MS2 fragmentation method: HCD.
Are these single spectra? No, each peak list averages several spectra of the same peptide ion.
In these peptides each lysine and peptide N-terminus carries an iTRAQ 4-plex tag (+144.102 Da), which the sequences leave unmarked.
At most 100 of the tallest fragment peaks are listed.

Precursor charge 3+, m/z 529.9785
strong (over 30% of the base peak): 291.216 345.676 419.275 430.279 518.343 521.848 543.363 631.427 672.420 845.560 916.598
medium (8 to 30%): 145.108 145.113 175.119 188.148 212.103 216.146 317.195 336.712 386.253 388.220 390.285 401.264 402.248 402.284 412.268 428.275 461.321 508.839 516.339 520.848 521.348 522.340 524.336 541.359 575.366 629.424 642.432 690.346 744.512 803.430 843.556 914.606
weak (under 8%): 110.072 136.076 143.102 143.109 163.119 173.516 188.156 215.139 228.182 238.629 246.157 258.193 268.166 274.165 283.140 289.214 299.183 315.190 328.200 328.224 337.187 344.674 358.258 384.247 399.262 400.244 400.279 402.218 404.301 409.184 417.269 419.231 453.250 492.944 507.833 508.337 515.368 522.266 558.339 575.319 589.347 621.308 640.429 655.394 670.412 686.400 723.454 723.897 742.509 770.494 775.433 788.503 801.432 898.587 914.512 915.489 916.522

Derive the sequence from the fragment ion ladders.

Precursor m/z 529.9785, charge 3+, neutral mass 1586.914 Da.

Series: y; read from: C-terminus; start: water plus a proton (19.018):
y1 291.216: +272.198 = K(+144.10)
y2 390.285: +99.069 = V
y3 461.321: +71.036 = A
y4 575.366: +114.045 = N
y5 672.420: +97.054 = P
y7 898.587: +226.167 = maybe L/I + L/I
What remains between the final y ion and the whole peptide (MH+)? 689.33 = a stretch of undetermined residues

In the b series, reading runs from the N-terminus and begins at a proton (1.007):
b2 419.231: +418.224 = maybe H + H, after taking off the terminal +144.10
b(n) 575.319: +156.088 = maybe R, or G + V; order not shown
b(n) 690.346: +115.027 = D
b(n) 803.430: +113.084 = L/I
b(n) 916.522: +113.092 = L/I

What the steps support is (418.224 Da)(156.088 Da)DLLPNAVK; they leave the rest open. L = Leu or Ile.

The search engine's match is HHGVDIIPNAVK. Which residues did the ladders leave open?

418.224 = [iTRAQ4plex]-HH (calculated 418.220)
156.088 = GV (calculated 156.090)
Calculated mass 1586.914 Da; observed 1586.914 Da.

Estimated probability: 99%
Fragment assignments:
- 291.216: y1
- 345.676: b5++
- 672.420: y5
- 690.346: b5
- 145.108: intact tag
- 803.430: b6
- 336.712: y5++
- 461.321: y3
- 390.285: y2
- 575.366: y4
- 283.140: int PNA
- 402.218: b6++
- 898.587: y7
- 916.522: b7
- 110.072: immonium H
- 409.184: int HGVD
- 575.319: b4
- 419.231: b2
- 558.339: y4-NH3
- 775.433: a6
- 238.629: b3++
- 655.394: y5-NH3
- 328.200: y5-NH3++